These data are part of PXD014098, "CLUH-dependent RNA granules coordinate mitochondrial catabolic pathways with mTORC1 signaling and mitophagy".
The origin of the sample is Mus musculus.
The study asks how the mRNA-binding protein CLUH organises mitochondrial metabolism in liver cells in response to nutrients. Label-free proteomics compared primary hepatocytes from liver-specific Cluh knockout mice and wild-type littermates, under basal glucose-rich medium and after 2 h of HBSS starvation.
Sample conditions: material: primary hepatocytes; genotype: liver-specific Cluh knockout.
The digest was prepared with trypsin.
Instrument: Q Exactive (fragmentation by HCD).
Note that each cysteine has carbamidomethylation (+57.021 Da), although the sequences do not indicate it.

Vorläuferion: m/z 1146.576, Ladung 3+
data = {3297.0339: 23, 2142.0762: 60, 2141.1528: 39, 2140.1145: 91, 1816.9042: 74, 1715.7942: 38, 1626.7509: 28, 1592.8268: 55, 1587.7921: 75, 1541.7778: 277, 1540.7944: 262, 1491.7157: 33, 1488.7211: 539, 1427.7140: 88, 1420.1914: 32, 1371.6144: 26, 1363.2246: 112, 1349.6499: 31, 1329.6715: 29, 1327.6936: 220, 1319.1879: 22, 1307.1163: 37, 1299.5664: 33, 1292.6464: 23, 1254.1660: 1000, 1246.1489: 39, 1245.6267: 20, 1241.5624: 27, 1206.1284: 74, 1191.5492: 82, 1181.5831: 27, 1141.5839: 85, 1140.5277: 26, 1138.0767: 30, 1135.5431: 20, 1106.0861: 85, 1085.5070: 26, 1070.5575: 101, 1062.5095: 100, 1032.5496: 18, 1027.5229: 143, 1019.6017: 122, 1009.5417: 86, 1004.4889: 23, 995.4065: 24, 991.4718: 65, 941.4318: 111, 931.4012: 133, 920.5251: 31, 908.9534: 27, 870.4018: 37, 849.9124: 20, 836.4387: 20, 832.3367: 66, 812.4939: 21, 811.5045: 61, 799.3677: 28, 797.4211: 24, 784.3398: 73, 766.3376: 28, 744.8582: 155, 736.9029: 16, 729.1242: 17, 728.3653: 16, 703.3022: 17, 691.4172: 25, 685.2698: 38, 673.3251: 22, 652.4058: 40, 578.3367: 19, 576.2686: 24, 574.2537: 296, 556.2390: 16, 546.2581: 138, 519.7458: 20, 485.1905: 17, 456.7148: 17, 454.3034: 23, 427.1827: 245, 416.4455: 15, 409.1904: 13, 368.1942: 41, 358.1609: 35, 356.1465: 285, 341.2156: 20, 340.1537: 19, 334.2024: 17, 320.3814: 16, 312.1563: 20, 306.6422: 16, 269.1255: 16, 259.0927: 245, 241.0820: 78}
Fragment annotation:
991.47: y8
1062.51: y9 +A
1191.55: y10 +E
1488.72: y13 +PTV
744.86: y13²⁺
1587.79: y14 +V
1816.90: y16 +TQ
908.95: y16²⁺
2140.11: y19 +PLL
1070.56: y19²⁺
1106.09: y20²⁺ +A
1141.58: y21²⁺ +A
1254.17: y24²⁺ +PGA
1327.69: y25²⁺ +F
1363.22: y26²⁺ +A
1427.71: y27²⁺ +E
1540.79: y29²⁺ +PE
1027.52: y29³⁺
259.09: b2 +EE
358.16: b3 +V
784.34: b7
931.40: b8 +F
849.91: y15-NH3²⁺
1245.63: y24-NH3²⁺
1319.19: y25-NH3²⁺
241.08: b2-H2O
340.15: b3-H2O
766.34: b7-H2O
356.15: internal PEE
368.19: internal PGAAA
427.18: internal PEEA
574.25: internal PEEAF
652.41: internal PLLTQV
Peptide: EEVPEEAFPGAAAPLLTQVPTVEAPEMMRAEK
Assignment confidence: 90%
Modified residues: none
Molecular formula: C151H241N37O50S2
Calculated mass: 3436.6894 Da
Matched intensity: 68%
From protein: Bcl-2-like protein 13 (Bcl2l13, P59017)
Location: 310-341
Order not fixed by the main ion series: P4-E5, P9-A11, P14-L16, T17-Q18, P20-V22, P25-K32